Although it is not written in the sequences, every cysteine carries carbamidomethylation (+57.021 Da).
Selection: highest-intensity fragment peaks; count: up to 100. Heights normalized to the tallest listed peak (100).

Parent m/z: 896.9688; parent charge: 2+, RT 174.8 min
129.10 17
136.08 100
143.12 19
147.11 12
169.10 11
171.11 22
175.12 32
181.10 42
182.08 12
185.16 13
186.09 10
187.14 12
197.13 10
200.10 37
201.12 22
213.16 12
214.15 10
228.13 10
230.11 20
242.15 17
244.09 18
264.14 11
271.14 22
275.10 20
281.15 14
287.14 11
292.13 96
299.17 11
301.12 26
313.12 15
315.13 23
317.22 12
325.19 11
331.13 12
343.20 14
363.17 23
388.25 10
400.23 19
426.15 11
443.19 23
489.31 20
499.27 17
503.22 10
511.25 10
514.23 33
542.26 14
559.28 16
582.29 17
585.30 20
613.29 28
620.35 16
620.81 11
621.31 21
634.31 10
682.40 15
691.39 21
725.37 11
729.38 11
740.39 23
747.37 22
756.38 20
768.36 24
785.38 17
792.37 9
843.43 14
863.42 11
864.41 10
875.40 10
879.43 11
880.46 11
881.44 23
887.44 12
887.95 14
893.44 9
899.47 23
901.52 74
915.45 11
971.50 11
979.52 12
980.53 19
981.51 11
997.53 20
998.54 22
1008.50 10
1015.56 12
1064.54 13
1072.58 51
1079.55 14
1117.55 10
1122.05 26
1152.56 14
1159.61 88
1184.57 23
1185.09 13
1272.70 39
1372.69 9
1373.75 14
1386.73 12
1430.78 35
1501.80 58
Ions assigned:
136.08 → imm(Y)
292.13 → b_2
1159.61 → y_12
901.52 → y_9
1501.80 → y_16
1072.58 → y_11
1272.70 → y_13
200.10 → internal QA
1430.78 → y_15
363.17 → b_3
201.12 → internal LS
171.11 → internal GI
998.54 → y_10-NH3
691.39 → y_7
230.11 → internal AGT
489.31 → y_5
275.10 → b_2-NH3
143.12 → internal GI-CO
242.15 → internal AGI
129.10 → y_1-H2O
620.35 → y_6
343.20 → internal AGTL
1373.75 → y_14
1015.56 → y_10
147.11 → y_1
317.22 → y_3
264.14 → a_2
325.19 → internal NPL
503.22 → b_5-H2O
388.25 → y_4
Match: YQAGTLSGNPLAMTAGIK
Assignment confidence: very high, 99%
Calculated monoisotopic mass: 1791.9189 Da; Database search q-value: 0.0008

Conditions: The protease used was trypsin. Instrument: Q Exactive (fragmentation by HCD).